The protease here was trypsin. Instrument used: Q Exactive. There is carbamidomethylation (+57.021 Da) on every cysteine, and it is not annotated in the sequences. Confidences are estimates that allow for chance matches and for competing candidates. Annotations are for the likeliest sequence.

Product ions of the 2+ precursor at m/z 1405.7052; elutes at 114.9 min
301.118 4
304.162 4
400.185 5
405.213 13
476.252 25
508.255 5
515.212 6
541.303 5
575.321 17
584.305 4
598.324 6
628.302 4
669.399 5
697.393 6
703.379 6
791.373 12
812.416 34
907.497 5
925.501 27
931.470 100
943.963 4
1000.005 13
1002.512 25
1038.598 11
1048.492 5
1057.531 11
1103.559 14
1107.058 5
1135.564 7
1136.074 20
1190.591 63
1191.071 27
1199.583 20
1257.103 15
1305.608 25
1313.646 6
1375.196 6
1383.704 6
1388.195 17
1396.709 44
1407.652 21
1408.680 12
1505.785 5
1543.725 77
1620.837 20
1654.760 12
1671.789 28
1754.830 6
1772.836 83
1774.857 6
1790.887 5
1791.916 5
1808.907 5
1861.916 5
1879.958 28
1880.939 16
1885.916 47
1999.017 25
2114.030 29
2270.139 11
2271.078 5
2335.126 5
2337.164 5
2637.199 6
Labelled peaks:
304.162 y2
405.213 y3
476.252 y4
575.321 y5
703.379 y6
931.470 y8
1002.512 y9
1103.559 y10
1190.591 y11
1305.608 y12
1543.725 y14
1671.789 y15
1772.836 y16
1885.916 y17
1999.017 y18
1000.005 y18^2+
2114.030 y19
1057.531 y19^2+
1107.058 y20^2+
2270.139 y21
1135.564 y21^2+
1199.583 y22^2+
1257.103 y23^2+
1313.646 y24^2+
541.303 b5
598.324 b6
697.393 b7
812.416 b8
925.501 b9
1038.598 b10
1505.785 b14
1620.837 b15
1808.907 b17
1879.958 b18
2335.126 b22
1654.760 y15-NH3
1754.830 y16-H2O
1048.492 y19-H2O^2+
1191.071 y22-NH3^2+
907.497 b9-H2O
1790.887 b17-H2O
1791.916 b17-NH3
1861.916 b18-H2O
669.399 a7
1396.709 prec-H2O^2+
301.118 internal DQG
400.185 internal DQGV
Candidates:
  ALIDQGVDIITQHTDSTAPMQVATER (near certain)
Chemical formula: C118H196N34O43S | Calculated monoisotopic mass: 2809.3916 Da | Precursor mass error: +1.5 ppm | Matched intensity: 86% | Backbone bonds with an ion: 21 of 25 | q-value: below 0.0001 | Residues the ladder does not order: A1-L2, H13-T14, P19-M20, E25-R26